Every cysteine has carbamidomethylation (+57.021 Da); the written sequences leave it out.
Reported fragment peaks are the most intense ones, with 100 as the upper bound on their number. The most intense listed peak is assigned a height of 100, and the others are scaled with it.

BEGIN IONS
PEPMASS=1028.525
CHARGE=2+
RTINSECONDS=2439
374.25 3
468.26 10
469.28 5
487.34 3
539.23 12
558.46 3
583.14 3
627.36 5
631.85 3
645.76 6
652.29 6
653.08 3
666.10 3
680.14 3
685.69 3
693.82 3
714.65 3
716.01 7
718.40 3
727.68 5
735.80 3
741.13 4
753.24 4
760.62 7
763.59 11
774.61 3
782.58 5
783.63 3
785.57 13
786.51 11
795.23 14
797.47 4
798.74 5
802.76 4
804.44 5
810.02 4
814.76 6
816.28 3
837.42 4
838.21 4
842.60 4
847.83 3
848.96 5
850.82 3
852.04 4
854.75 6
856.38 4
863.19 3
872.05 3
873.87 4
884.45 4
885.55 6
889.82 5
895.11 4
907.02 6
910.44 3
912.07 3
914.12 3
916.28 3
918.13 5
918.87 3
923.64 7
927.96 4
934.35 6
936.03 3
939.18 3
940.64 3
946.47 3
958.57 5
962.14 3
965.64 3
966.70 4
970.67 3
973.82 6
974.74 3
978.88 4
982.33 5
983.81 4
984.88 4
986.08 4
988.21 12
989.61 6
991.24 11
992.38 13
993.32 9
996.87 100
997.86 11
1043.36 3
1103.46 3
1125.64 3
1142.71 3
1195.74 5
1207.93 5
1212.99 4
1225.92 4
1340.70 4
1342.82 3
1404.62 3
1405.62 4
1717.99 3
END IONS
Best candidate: [Gln->pyro-Glu]-QIQDAIDM[Oxidation]EKAQQALVQK
ID confidence: 99%
Bonds covered: 9 of 17 | Species: Mus musculus
Matched peaks:
374.25  y3
468.26  b4
487.34  y4
539.23  b5
558.46  y5
652.29  b6
785.57  b14(2+)
795.23  y14(2+)
797.47  y7-17
885.55  y8
1043.36  b9
1125.64  y10-17
1142.71  y10

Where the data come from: Material from Mus musculus was analysed. Protease: trypsin. Fragmentation was carried out by CID, with LTQ Orbitrap Discovery as the instrument. MS2 resolution: low (0.5 m/z tolerance).